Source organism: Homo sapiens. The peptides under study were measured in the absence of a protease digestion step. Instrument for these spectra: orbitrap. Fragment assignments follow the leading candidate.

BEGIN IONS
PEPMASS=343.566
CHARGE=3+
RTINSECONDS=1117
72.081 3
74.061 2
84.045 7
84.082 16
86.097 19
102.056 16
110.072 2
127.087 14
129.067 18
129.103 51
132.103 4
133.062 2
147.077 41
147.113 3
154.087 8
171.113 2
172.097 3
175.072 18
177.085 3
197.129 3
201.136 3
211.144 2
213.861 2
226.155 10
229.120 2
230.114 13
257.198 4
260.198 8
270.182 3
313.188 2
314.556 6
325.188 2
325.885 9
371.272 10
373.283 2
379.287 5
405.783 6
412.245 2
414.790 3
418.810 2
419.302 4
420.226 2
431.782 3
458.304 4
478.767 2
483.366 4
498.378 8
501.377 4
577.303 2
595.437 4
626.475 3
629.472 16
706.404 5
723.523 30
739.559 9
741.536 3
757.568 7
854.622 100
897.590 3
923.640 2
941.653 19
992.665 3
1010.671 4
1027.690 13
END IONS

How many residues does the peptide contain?
It has 9 residues.

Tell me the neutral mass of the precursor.
1027.676 Da, from (m/z − 1.00728) × 3.

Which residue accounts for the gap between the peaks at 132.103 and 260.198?
Observed difference: 128.095. Matching residue: lysine (K). Residue mass: 128.095.

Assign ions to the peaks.
84.082 = K-NH3 immonium | 86.097 = L/I immonium | 132.103 = y(1) | 147.077 = a(2) | 175.072 = b(2) | 226.155 = int(PK) | 257.198 = int(KK) | 260.198 = y(2) | 313.188 = int(SPK) | 314.556 = y(8)³⁺ | 373.283 = y(3) | 379.287 = y(6)²⁺ | 419.302 = y(7)-NH3²⁺ | 483.366 = y(4)-H2O | 498.378 = int(KKKI) | 501.377 = y(4) | 629.472 = y(5) | 723.523 = int(PKKKIK) | 757.568 = y(6) | 854.622 = y(7) | 897.590 = b(8) | 923.640 = y(8)-H2O | 941.653 = y(8)

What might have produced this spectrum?
1. SSPKKKIKL, confident